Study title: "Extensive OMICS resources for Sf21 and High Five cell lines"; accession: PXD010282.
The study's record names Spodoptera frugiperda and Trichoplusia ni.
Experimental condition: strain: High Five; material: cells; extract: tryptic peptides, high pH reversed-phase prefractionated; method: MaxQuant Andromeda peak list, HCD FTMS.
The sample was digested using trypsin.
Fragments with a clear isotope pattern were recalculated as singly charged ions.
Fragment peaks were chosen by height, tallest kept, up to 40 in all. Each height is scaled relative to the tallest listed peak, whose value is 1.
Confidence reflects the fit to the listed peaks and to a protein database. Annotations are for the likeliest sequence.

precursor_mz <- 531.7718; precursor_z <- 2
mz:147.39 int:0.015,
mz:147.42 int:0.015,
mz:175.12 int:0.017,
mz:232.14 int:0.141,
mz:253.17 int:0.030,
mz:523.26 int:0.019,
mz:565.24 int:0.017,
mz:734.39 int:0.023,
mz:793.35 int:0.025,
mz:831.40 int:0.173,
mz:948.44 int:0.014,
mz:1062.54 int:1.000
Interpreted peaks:
y1 +R: 175.12
y2 +G: 232.14
y5 +MSN[+0.9840]: 565.24
y7 +VE: 793.35
b7: 831.40
b2-NH3: 253.17
p-NH3++: 523.26
p: 1062.54
Peptide call: IRVEMSN[+0.9840]GR - high, 99%
Modified residues: deamidation on N7
Elemental formula: C42H75N15O15S
Calculated mass: 1061.5288 Da
Precursor error: +0.3 ppm
Matched intensity: 95%
Cleavages seen: 4 of 8
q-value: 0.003
Observed mass: 1061.529 Da